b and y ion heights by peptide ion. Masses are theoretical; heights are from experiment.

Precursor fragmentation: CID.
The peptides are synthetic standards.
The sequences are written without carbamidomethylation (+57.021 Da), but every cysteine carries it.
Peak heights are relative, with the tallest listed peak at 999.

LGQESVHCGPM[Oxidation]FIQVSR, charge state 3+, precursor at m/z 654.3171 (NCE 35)
245.143; 20 (y_4(2+))
262.151; 60 (y_2)
299.171; 90 (b_3)
361.219; 110 (y_3)
375.219; 20 (y_6(2+))
428.214; 90 (b_4)
448.737; 10 (y_7(2+))
484.716; 10 (b_9(2+))
489.278; 480 (y_4)
497.263; 340 (y_8(2+))
515.246; 30 (b_5)
525.774; 70 (y_9(2+))
533.243; 20 (b_10(2+))
602.362; 250 (y_5)
605.789; 230 (y_10(2+))
606.760; 240 (b_11(2+))
614.314; 60 (b_6)
674.318; 460 (y_11(2+))
680.295; 180 (b_12(2+))
723.853; 340 (y_12(2+))
736.837; 150 (b_13(2+))
749.430; 310 (y_6)
751.373; 130 (b_7)
767.369; 909 (y_13(2+))
800.866; 120 (b_14(2+))
831.890; 999 (y_14(2+))
850.400; 110 (b_15(2+))
893.916; 30 (b_16(2+))
896.466; 300 (y_7)
911.404; 50 (b_8)
924.430; 739 (y_16(2+))
968.425; 160 (b_9)
993.519; 40 (y_8)
1050.540; 40 (y_9)
1210.571; 30 (y_10)
1212.514; 10 (b_11)

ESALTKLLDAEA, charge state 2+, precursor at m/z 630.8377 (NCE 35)
219.098; 40 (y_2)
288.119; 30 (b_3)
290.135; 40 (y_3)
401.203; 50 (b_4)
405.162; 180 (y_4)
428.761; 40 (b_8(2+))
430.740; 10 (y_8(2+))
486.274; 50 (b_9(2+))
487.282; 10 (y_9(2+))
502.251; 70 (b_5)
518.246; 90 (y_5)
521.793; 160 (b_10(2+))
522.800; 30 (y_10(2+))
566.316; 60 (y_11(2+))
586.314; 999 (b_11(2+))
743.430; 110 (b_7)
759.425; 130 (y_7)
856.514; 689 (b_8)
860.472; 150 (y_8)
971.541; 210 (b_9)
973.556; 50 (y_9)
1042.578; 240 (b_10)
1044.594; 50 (y_10)

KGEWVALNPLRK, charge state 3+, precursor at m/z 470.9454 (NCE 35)
147.113; 10 (y_1)
257.179; 260 (y_4(2+))
300.661; 30 (b_5(2+))
303.214; 30 (y_2)
314.200; 210 (y_5(2+))
315.166; 10 (b_3)
336.179; 60 (b_6(2+))
370.742; 120 (y_6(2+))
392.721; 30 (b_7(2+))
406.261; 100 (y_7(2+))
416.298; 80 (y_3)
449.743; 20 (b_8(2+))
455.795; 60 (y_8(2+))
501.246; 30 (b_4)
513.351; 999 (y_4)
548.835; 120 (y_9(2+))
600.314; 220 (b_5)
613.356; 90 (y_10(2+))
627.394; 400 (y_5)
632.862; 90 (b_11(2+))
641.867; 679 (y_11(2+))
671.351; 579 (b_6)
740.478; 80 (y_6)
784.435; 200 (b_7)
811.515; 30 (y_7)
898.478; 50 (b_8)

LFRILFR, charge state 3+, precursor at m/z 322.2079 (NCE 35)
175.119; 30 (y_1)
218.139; 10 (y_3(2+))
261.160; 30 (b_2)
265.676; 30 (b_4(2+))
322.187; 20 (y_2)
352.732; 250 (y_5(2+))
417.261; 20 (b_3)
426.266; 999 (y_6(2+))
435.271; 30 (y_3)
530.345; 20 (b_4)

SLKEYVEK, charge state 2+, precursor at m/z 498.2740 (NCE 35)
147.113; 80 (y_1)
201.123; 90 (b_2)
276.155; 90 (y_2)
311.166; 10 (b_5(2+))
329.218; 30 (b_3)
375.224; 110 (y_3)
398.216; 999 (y_6(2+))
454.758; 180 (y_7(2+))
458.261; 140 (b_4)
538.287; 250 (y_4)
621.324; 130 (b_5)
667.330; 709 (y_5)
720.393; 160 (b_6)
795.425; 859 (y_6)
849.435; 260 (b_7)

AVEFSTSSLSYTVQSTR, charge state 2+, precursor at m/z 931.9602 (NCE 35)
276.167; 20 (y_2)
300.155; 20 (b_3)
363.199; 170 (y_3)
447.224; 70 (b_4)
471.238; 10 (y_8(2+))
491.257; 420 (y_4)
534.256; 60 (b_5)
590.326; 260 (y_5)
635.304; 70 (b_6)
665.336; 10 (y_12(2+))
691.373; 989 (y_6)
708.852; 10 (y_13(2+))
722.336; 70 (b_7)
809.368; 90 (b_8)
846.907; 20 (y_15(2+))
854.437; 999 (y_7)
896.442; 40 (y_16(2+))
922.452; 80 (b_9)
941.469; 869 (y_8)
1009.484; 340 (b_10)
1054.553; 280 (y_9)
1141.585; 250 (y_10)
1172.547; 170 (b_11)
1228.617; 180 (y_11)
1273.595; 50 (b_12)
1329.664; 100 (y_12)
1372.663; 50 (b_13)
1416.697; 60 (y_13)
1500.722; 50 (b_14)
1587.754; 10 (b_15)

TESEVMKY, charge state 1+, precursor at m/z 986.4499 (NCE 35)
310.176; 236 (y_2)
318.130; 55 (b_3)
441.217; 624 (y_3)
447.172; 472 (b_4)
540.285; 389 (y_4)
546.241; 680 (b_5)
669.328; 111 (y_5)
677.281; 638 (b_6)
756.360; 999 (y_6)
805.376; 375 (b_7)
885.402; 28 (y_7)

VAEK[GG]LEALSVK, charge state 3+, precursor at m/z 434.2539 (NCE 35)
147.113; 20 (y_1)
171.113; 190 (b_2)
223.652; 10 (y_4(2+))
246.181; 30 (y_2)
259.171; 30 (y_5(2+))
271.650; 20 (b_4(2+))
300.155; 50 (b_3)
323.692; 30 (y_6(2+))
328.192; 150 (b_5(2+))
333.213; 170 (y_3)
380.234; 30 (y_7(2+))
392.714; 210 (b_6(2+))
428.232; 20 (b_7(2+))
446.297; 160 (y_4)
484.774; 80 (b_8(2+))
501.303; 70 (y_8(2+))
517.334; 460 (y_5)
528.290; 30 (b_9(2+))
542.293; 50 (b_4)
565.824; 999 (y_9(2+))
577.824; 40 (b_10(2+))
601.343; 220 (y_10(2+))
646.377; 270 (y_6)
655.377; 100 (b_5)
759.461; 30 (y_7)
784.420; 30 (b_6)
855.457; 10 (b_7)

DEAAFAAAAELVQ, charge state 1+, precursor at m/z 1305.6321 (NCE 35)
676.294; 20 (b_7)
701.383; 10 (y_7)
747.331; 50 (b_8)
772.420; 10 (y_8)
818.368; 90 (b_9)
919.488; 20 (y_9)
947.411; 230 (b_10)
1060.495; 549 (b_11)
1061.563; 20 (y_11)
1159.563; 999 (b_12)

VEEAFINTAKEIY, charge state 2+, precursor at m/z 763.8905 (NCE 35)
295.165; 16 (y_2)
552.303; 63 (y_4)
576.266; 48 (b_5)
616.812; 999 (b_11(2+))
623.340; 32 (y_5)
649.835; 32 (y_11(2+))
673.354; 634 (b_12(2+))
689.350; 63 (b_6)
714.356; 32 (y_12(2+))
724.388; 48 (y_6)
803.393; 32 (b_7)
838.430; 48 (y_7)
951.515; 32 (y_8)
975.478; 48 (b_9)
1103.573; 63 (b_10)
1232.616; 523 (b_11)
1345.700; 63 (b_12)

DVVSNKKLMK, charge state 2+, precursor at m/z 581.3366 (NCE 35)
215.103; 300 (b_2)
278.153; 150 (y_2)
314.171; 100 (b_3)
391.237; 150 (y_3)
424.755; 200 (y_7(2+))
474.289; 999 (y_8(2+))
508.284; 150 (b_9(2+))
515.246; 300 (b_5)
519.332; 200 (y_4)
523.823; 649 (y_9(2+))
647.427; 100 (y_5)
761.470; 200 (y_6)
771.436; 150 (b_7)
848.502; 749 (y_7)
884.520; 250 (b_8)
947.571; 350 (y_8)
1015.560; 450 (b_9)

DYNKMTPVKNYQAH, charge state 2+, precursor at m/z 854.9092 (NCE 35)
279.098; 20 (b_2)
355.172; 30 (y_3)
393.140; 40 (b_3)
475.226; 40 (b_8(2+))
518.236; 60 (y_4)
521.235; 80 (b_4)
594.795; 10 (y_10(2+))
632.279; 180 (y_5)
652.276; 260 (b_5)
658.843; 90 (y_11(2+))
677.827; 10 (b_11(2+))
715.864; 200 (y_12(2+))
741.856; 60 (b_12(2+))
753.324; 519 (b_6)
760.374; 280 (y_6)
777.375; 210 (b_13(2+))
797.396; 749 (y_13(2+))
949.445; 110 (b_8)
956.495; 999 (y_8)
1057.542; 589 (y_9)
1077.540; 120 (b_9)
1188.583; 430 (y_10)
1191.583; 30 (b_10)
1316.678; 30 (y_11)
1354.646; 80 (b_11)
1482.705; 200 (b_12)
1553.742; 460 (b_13)